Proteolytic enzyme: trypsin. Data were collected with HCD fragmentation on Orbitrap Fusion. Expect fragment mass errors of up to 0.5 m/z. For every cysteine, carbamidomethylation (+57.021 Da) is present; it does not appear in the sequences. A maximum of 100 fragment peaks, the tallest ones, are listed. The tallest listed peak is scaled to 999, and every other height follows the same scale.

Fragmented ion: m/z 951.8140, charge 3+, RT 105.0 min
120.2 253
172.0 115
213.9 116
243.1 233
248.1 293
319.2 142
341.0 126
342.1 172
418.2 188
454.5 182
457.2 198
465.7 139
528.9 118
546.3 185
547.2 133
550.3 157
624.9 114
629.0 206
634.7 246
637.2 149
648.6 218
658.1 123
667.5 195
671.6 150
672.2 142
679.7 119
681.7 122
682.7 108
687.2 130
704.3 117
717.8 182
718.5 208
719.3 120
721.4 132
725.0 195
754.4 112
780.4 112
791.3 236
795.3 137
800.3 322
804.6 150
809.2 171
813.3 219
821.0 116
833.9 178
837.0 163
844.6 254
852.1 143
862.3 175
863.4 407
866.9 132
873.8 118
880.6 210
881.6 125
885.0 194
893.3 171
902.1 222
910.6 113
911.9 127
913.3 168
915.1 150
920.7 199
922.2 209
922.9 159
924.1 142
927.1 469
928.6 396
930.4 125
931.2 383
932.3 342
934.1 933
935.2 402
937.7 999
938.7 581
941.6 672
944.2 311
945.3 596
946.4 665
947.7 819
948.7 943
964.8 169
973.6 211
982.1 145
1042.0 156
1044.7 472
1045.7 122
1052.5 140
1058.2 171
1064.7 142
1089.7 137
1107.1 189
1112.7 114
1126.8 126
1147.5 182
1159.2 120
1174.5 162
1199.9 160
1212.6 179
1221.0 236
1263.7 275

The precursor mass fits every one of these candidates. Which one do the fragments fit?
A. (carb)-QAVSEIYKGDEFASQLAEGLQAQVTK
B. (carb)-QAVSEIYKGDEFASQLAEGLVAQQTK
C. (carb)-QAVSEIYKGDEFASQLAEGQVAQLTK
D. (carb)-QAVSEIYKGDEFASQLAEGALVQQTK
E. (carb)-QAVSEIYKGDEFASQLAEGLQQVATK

The answer is E. Ion matches (b and y): 12 for A, 11 for B, 12 for C, 11 for D and 14 for E.

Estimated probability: 0.90
Explained peaks: y2 at 248.1, y3 at 319.2, y5 at 546.3, y8 at 844.6, y9 at 973.6, y10 at 1044.7, y13^2+ at 687.2, b2 at 243.1, b6 at 671.6, b11 at 1263.7, Imm-F at 120.2, y10 13C at 1045.7